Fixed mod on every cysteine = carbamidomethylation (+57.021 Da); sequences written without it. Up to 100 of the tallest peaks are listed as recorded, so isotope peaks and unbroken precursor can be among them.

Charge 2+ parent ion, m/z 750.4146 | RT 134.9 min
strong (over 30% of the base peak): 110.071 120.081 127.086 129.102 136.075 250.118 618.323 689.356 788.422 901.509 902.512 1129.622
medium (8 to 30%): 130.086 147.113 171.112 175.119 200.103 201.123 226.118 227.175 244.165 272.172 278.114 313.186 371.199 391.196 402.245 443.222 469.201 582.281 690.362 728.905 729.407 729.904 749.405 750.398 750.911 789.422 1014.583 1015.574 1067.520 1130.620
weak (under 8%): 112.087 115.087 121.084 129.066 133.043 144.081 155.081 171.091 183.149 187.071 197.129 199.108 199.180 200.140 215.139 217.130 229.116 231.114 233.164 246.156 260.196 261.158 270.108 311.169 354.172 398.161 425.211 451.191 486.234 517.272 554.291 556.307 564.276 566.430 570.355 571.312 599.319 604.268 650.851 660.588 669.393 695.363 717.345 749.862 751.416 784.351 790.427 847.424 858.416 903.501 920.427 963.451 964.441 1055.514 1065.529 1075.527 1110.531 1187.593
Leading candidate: (+43.01)-AGAKDILVATDVAGR - likely, 75% / AGAK(+43.01)DILVATDVAGR - unlikely, 25%
Protein match: Probable ATP-dependent RNA helicase DDX23 (DDX23, Q9BUQ8)
Organism: Homo sapiens
Measured neutral mass: 1498.815 Da
Assignments for the first candidate:
- y7, 689.36
- y9, 901.51
- y8, 788.42
- y9 iso1, 902.51
- y11, 1129.62
- y6, 618.32
- y8 iso1, 789.42
- y11 iso1, 1130.62
- y1, 175.12
- y7 iso1, 690.36
- b5-NH3, 469.20
- y10, 1014.58
- y4, 402.25
- b6-NH3, 582.28
- b4, 371.20
- y11-H2O^2+, 556.31
- b5, 486.23
- b7-NH3, 695.36
- R-NH3 immonium, 112.09
- y5, 517.27
- b6, 599.32
- y8 iso2, 790.43
- b4-NH3, 354.17

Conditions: The sample under study is from Homo sapiens. Experimental condition: strain: LoVo. The sample was digested using trypsin. Fragmented by HCD.